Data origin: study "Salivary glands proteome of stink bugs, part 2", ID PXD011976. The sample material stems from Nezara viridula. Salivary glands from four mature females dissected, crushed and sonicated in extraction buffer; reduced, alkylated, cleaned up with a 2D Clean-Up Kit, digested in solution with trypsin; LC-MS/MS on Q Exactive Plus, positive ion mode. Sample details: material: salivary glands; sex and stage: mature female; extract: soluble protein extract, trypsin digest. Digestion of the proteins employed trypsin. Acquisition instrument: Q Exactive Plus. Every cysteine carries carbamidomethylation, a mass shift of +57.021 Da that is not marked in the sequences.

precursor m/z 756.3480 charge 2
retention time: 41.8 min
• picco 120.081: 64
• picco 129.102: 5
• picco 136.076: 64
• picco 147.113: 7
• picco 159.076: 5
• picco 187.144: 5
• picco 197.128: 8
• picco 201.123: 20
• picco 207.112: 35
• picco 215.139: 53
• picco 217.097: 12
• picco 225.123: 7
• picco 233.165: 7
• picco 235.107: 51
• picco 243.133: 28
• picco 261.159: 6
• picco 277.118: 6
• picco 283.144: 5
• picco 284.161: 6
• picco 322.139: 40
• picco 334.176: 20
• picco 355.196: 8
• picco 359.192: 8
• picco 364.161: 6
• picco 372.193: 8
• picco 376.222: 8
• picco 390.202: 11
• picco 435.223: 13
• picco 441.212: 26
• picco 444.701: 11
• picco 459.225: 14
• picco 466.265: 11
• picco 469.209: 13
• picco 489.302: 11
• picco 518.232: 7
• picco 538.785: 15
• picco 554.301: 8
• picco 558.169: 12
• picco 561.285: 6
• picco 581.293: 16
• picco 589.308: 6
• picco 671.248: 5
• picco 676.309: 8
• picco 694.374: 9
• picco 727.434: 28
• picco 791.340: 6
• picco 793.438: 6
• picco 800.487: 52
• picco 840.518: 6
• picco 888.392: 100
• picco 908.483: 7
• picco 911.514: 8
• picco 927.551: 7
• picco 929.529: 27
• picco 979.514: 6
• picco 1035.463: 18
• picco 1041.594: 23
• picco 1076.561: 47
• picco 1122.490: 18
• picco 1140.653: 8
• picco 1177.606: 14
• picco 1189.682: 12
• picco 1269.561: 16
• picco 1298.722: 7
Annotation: 147.113 -> y1 +K, 561.285 -> y5, 676.309 -> y6 +D, 791.340 -> y7 +D, 888.392 -> y8 +P, 444.701 -> y8++, 1035.463 -> y9 +F, 518.232 -> y9++, 1122.490 -> y10 +S, 1269.561 -> y11 +F, 243.133 -> b2 +EI, 390.202 -> b3 +F, 129.102 -> y1-H2O, 201.123 -> y2-NH3, 225.123 -> b2-H2O, 372.193 -> b3-H2O, 459.225 -> b4-H2O, 215.139 -> a2, 558.169 -> internal PDDDD, 671.248 -> internal PDDDDI, 120.081 -> F immonium
Assignment: EIFSFPDDDDIAK
Reliability: firm, 99%
Theoretical neutral mass: 1510.6828 Da
Backbone bonds with an ion: 8 of 12
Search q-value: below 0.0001
Residues whose order the peaks leave open: E1-I2, D9-A12
Likely co-fragmented peptide: LTSAVNSLPQLLEK, charge 2, m/z 756.94; its peaks: 727.434 -> y6, 840.518 -> y7, 927.551 -> y8, 1041.594 -> y9, 1140.653 -> y10, 1298.722 -> y12